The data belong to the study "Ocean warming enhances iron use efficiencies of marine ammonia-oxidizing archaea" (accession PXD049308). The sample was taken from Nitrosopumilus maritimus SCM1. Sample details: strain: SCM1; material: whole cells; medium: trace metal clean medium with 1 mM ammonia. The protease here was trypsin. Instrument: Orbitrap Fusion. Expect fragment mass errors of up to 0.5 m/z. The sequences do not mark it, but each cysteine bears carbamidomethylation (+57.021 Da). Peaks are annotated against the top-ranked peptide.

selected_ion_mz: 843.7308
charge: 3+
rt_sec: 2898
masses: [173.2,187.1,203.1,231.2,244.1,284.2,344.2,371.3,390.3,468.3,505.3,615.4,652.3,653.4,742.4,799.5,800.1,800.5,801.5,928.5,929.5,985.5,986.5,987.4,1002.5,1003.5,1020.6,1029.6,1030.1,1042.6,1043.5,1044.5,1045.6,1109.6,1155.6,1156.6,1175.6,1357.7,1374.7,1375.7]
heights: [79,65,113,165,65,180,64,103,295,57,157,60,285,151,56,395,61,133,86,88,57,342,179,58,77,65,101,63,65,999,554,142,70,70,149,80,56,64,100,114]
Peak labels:
* 390.3 = y4
* 505.3 = y5 +D
* 652.3 = y6 +F
* 799.5 = y7 +F
* 928.5 = y8 +E
* 985.5 = y9 +G
* 1042.6 = y10 +G
* 1155.6 = y11 +L
* 231.2 = b2 +VM
* 344.2 = b3 +L
* 1020.6 = b9
* 1374.7 = b13
* 615.4 = b6-18
* 1002.5 = b9-18
* 1357.7 = b13-17
* 203.1 = a2
* 653.4 = y6 isotope
* 929.5 = y8 isotope
* 986.5 = y9 isotope
* 1043.5 = y10 isotope
* 1156.6 = y11 isotope
Putative peptide: VMLSTTWNSPADALGGEFFDGASR
Reliability: 90%
Lower-ranked matches: -
Mods: none
Calculated monoisotopic mass: 2528.1642 Da
Share of listed intensity explained: 74%
Backbone bonds with an ion: 11 of 23
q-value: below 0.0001
Protein: NAD(P)H dehydrogenase (Quinone) (Nmar_1170, A9A5R1)
Protein's organism: Nitrosopumilus maritimus
Order not shown by the fragments: V1-M2, S4-S9, P10-A13, G21-R24